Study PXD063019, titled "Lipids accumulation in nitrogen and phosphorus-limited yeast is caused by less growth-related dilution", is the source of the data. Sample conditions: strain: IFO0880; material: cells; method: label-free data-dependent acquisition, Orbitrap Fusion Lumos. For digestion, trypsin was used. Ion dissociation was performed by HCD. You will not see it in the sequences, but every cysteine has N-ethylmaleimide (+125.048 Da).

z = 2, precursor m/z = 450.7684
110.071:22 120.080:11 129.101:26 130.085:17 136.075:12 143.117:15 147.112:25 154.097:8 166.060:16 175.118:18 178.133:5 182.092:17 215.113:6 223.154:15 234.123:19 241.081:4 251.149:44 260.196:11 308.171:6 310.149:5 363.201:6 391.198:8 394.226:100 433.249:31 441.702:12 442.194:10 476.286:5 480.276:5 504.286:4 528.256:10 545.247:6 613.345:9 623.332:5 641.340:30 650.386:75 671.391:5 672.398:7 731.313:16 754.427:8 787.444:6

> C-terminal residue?
Lysine, symbol K.

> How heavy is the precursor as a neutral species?
899.522 Da; that is (m/z − 1.00728) times 2.

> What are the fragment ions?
{"Imm-H": 110.071, "y1-18": 129.101, "y1-17": 130.085, "Imm-Y": 136.075, "y1": 147.112, "a2": 223.154, "b2": 251.149, "y2": 260.196, "b3": 308.171, "int GLGY": 391.198, "y7(2+)": 394.226, "y4": 480.276, "a6": 613.345, "b6-18": 623.332, "b6": 641.340, "y6": 650.386, "b7": 754.427, "y7": 787.444}

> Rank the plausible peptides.
LHGLGYIK - near certain, 99%